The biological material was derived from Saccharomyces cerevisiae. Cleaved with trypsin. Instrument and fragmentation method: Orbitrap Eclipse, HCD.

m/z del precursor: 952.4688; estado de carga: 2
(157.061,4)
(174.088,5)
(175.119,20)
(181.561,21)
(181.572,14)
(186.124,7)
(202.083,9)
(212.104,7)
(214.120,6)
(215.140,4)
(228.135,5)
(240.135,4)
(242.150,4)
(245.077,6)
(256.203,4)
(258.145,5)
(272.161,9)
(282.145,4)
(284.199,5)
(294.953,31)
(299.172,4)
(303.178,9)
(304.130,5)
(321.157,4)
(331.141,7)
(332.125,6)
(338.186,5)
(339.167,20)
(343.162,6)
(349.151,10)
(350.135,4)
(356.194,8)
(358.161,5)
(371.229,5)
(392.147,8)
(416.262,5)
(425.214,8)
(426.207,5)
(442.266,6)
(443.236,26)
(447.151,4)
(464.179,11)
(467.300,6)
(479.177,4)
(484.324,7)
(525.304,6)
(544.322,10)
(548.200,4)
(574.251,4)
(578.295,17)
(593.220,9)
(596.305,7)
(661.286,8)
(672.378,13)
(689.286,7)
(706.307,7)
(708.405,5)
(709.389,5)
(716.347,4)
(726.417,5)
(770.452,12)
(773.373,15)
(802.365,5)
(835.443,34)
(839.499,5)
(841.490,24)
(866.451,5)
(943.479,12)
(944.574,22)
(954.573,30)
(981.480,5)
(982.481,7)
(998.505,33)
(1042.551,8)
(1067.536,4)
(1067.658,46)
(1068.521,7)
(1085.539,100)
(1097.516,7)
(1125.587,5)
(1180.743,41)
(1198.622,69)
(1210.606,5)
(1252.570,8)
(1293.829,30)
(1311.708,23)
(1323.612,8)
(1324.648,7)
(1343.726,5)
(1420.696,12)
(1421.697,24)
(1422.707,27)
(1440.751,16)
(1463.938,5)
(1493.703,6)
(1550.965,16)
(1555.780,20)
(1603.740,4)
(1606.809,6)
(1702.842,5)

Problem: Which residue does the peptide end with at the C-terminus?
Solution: Arginine (R)

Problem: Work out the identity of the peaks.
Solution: y8 = 1085.539, y9 = 1198.622, y6 = 835.443, y7 = 998.505, y10 = 1311.708, y12 = 1555.780, y1 = 175.119, y11 = 1440.751, y5 = 672.378, b4 = 464.179, y4 = 544.322, b3 = 349.151, b2 = 202.083, y2 = 303.178, b5 = 593.220, internal FDE = 392.147, b3-H2O = 331.141, y8-NH3 = 1068.521, b6 = 706.307, b3-NH3 = 332.125, a2 = 174.088, y3 = 416.262, y7-NH3 = 981.480, y13 = 1702.842, b7-NH3 = 802.365, internal DEL = 358.161, a3 = 321.157, internal SFDE = 479.177, y8-H2O = 1067.536, internal SFD = 350.135, b4-NH3 = 447.151

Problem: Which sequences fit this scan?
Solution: NSFDELLSYYQQIQR
Confidence: near certain, 99%

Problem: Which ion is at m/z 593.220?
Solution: The peak at m/z 593.220 is the ion b5, which here means the first 5 residues (NSFDE), charge 1+.

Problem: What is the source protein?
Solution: Ras-like protein 1 (RAS1, P01119), residues 95 to 109.

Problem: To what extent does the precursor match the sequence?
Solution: The expected m/z is 952.4629, making the error +6.2 ppm.

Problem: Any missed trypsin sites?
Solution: Count: 0.